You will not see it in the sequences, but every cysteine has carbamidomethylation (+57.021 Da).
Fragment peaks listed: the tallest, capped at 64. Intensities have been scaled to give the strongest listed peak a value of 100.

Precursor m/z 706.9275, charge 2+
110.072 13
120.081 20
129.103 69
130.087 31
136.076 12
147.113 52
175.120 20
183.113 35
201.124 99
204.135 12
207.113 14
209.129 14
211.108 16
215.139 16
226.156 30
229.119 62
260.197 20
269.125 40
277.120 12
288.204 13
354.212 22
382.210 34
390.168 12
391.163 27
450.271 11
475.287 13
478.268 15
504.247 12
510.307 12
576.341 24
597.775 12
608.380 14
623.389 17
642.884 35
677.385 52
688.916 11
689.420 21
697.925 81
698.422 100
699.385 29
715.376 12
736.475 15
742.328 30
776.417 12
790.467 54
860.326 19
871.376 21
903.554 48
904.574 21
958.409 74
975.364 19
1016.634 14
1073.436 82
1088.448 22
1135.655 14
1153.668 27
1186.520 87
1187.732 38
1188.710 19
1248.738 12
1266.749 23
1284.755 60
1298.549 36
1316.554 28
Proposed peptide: KPGNLLLTTGGTLK
Match probability: 99%
Other possibilities: none
Modifications: none; Chemical formula: C63H113N17O19; Protein: Serine/threonine-protein kinase STK11 (STK11, Q15831); Position in protein: 178-191; Protein's organism: Homo sapiens
Peak assignments: y1-H2O (129.103) | y1-NH3 (130.087) | y1 (147.113) | b2-NH3 (209.129) | b2 (226.156) | y2 (260.197) | internal PGN (269.125) | internal PGNL (382.210) | y5 (475.287) | b5 (510.307) | y6 (576.341) | internal PGNLLL (608.380) | b6 (623.389) | y13²⁺ (642.884) | y7 (677.385) | precursor-H2O²⁺ (697.925) | precursor-NH3²⁺ (698.422) | b7 (736.475) | y8 (790.467) | y9 (903.554) | y10 (1016.634) | b12-H2O (1135.655) | b12 (1153.668) | b13-H2O (1248.738) | b13 (1266.749) | y13 (1284.755)

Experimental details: Sample: Homo sapiens. Fragment ions were generated by HCD.